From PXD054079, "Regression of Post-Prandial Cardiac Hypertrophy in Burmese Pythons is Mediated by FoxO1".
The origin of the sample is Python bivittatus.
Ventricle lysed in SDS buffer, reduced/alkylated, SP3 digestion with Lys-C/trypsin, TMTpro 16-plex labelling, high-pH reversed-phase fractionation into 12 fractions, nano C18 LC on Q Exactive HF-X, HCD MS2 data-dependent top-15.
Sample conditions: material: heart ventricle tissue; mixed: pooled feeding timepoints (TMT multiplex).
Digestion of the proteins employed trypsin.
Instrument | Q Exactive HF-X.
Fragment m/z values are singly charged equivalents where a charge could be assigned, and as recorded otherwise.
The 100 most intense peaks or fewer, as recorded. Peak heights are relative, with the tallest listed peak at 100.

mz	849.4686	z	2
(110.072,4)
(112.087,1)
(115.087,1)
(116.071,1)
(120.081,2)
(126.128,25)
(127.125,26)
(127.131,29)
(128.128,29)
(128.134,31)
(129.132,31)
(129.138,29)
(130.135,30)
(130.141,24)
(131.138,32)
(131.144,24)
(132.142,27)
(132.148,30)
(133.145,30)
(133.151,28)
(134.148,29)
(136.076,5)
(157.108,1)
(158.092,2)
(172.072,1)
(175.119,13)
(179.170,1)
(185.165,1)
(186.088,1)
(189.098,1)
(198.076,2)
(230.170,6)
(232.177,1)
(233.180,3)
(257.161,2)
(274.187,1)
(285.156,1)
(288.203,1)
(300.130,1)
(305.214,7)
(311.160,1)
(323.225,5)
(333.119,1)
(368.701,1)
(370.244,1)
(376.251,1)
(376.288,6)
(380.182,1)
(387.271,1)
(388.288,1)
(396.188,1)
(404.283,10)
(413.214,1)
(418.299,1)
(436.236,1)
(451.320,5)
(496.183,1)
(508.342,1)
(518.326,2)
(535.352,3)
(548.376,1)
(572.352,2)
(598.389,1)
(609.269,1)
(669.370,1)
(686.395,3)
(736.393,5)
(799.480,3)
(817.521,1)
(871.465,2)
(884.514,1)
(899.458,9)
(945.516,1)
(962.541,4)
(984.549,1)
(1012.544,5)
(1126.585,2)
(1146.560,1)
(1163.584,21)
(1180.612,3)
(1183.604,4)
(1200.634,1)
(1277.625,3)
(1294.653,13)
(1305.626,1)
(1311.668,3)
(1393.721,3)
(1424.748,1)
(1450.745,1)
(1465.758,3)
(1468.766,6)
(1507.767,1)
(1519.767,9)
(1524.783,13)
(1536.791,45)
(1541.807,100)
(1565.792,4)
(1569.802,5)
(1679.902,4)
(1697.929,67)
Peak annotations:
  175.119 y(1)
  274.187 y(2)
  387.271 y(3)
  572.352 y(5)
  686.395 y(6)
  799.480 y(7)
  962.541 y(8)
  1180.612 y(9)
  1294.653 y(10)
  404.283 b(1)
  518.326 b(2)
  736.393 b(3)
  899.458 b(4)
  1012.544 b(5)
  1126.585 b(6)
  1183.604 b(7)
  1311.668 b(8)
  1424.748 b(9)
  157.108 y(1)-H2O
  158.092 y(1)-NH3
  257.161 y(2)-NH3
  370.244 y(3)-NH3
  669.370 y(6)-NH3
  945.516 y(8)-NH3
  1163.584 y(9)-NH3
  1277.625 y(10)-NH3
  376.288 a(1)
  871.465 a(4)
  984.549 a(5)
  1697.929 p
  285.156 internal LNG
  300.130 internal NGQ
  413.214 internal LNGQ
  496.183 internal NW[Dioxidation]Y
  609.269 internal NW[Dioxidation]YL
  112.087 imm R-NH3
  136.076 imm Y
  305.214 cleaved tag
  126.128 reporter
  127.125 reporter
  127.131 reporter
  128.128 reporter
  128.134 reporter
  129.132 reporter
  129.138 reporter
  130.135 reporter
  130.141 reporter
  131.138 reporter
  131.144 reporter
  132.142 reporter
  132.148 reporter
  133.145 reporter
  133.151 reporter
  134.148 reporter
Plausible peptides:
* [TMTpro]-VNW[Dioxidation]YLNGQLVR 90%
Theoretical neutral mass: 1696.9221 Da
Mass error: +0.3 ppm
Explained intensity: 73%
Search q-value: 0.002
Observed mass: 1696.923 Da
Order taken from the database: none